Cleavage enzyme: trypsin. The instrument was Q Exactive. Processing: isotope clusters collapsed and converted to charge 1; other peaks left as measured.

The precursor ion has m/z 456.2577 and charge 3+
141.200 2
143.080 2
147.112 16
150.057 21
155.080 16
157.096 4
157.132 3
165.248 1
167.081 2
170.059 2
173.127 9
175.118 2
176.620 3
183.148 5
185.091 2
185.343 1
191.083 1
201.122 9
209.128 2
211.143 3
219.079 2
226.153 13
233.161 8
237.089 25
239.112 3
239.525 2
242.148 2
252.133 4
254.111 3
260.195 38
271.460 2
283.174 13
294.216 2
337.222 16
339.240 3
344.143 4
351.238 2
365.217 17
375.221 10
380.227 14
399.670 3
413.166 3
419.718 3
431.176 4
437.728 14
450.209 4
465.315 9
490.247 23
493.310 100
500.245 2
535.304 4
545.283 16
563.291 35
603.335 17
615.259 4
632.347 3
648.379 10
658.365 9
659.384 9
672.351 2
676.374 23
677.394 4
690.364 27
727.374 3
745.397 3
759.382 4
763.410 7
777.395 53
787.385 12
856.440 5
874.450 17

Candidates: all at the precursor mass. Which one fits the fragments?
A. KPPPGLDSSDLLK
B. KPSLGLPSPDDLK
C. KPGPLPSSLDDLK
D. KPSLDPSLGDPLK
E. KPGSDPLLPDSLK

Answer C: KPGPLPSSLDDLK.

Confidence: 0.99
Marked peaks:
147.112	y1
155.080	internal PG
157.096	internal PS-CO
167.081	internal PS-H2O
173.127	internal SL-CO
183.148	internal PL-CO
185.091	internal PS
201.122	internal SL
209.128	b2-NH3
211.143	internal PL
226.153	b2
252.133	internal PGP
260.195	y2
283.174	b3
344.143	internal LDD
365.217	internal PGPL
375.221	y3
380.227	b4
431.176	internal SLDD
437.728	y8²⁺
465.315	a5
490.247	y4
493.310	b5
545.283	b11-H2O²⁺
603.335	y5
615.259	internal PSSLDD
659.384	b7-H2O
672.351	y6-H2O
677.394	b7
690.364	y6
759.382	y7-H2O
777.395	y7
856.440	y8-H2O
874.450	y8